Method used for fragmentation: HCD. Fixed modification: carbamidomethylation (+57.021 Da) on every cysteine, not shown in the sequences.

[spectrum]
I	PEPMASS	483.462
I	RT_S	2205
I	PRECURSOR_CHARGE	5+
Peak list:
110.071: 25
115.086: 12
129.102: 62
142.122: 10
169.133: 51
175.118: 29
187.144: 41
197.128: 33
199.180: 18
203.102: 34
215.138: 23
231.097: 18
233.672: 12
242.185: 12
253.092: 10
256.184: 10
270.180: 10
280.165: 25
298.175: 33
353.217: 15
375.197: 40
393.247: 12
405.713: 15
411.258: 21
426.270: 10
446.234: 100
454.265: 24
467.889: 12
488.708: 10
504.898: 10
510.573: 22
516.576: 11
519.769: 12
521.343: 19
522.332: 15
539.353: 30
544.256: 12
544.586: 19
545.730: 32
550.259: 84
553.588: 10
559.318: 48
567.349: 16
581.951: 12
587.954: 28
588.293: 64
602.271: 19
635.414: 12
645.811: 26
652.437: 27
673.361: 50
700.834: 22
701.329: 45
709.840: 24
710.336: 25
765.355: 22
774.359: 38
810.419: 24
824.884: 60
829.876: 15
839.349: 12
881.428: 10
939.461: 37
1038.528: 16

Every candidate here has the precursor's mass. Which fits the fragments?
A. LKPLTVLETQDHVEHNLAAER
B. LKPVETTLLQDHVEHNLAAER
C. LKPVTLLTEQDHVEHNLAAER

Choice C, LKPVTLLTEQDHVEHNLAAER. Ion types: b and y; matched: 20 for A, 16 for B and 24 for C.

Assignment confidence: high
Peak assignments: 110.071: imm H; 169.133: internal PV-CO; 175.118: y1; 187.144: internal TL-CO; 197.128: internal PV; 203.102: internal TE-CO; 215.138: internal TL; 231.097: internal TE; 242.185: b2; 253.092: internal DH; 270.180: b5^2; 280.165: y5^2; 298.175: internal PVT; 375.197: y3; 405.713: y7^2; 411.258: internal PVTL; 426.270: internal KPVT; 446.234: y4; 516.576: y13^3; 519.769: y9^2; 521.343: b5-H2O; 522.332: b5-NH3; 539.353: b5; 550.259: y14^3; 559.318: y5; 587.954: y15^3; 588.293: y10^2; 635.414: b6-NH3; 645.811: y11^2; 652.437: b6; 673.361: y6; 700.834: y12-H2O^2; 701.329: y12-NH3^2; 709.840: y12^2; 710.336: y12^2 isotope; 765.355: y13-H2O^2; 774.359: y13^2; 810.419: y7; 824.884: y14^2; 881.428: y15^2; 939.461: y8; 1038.528: y9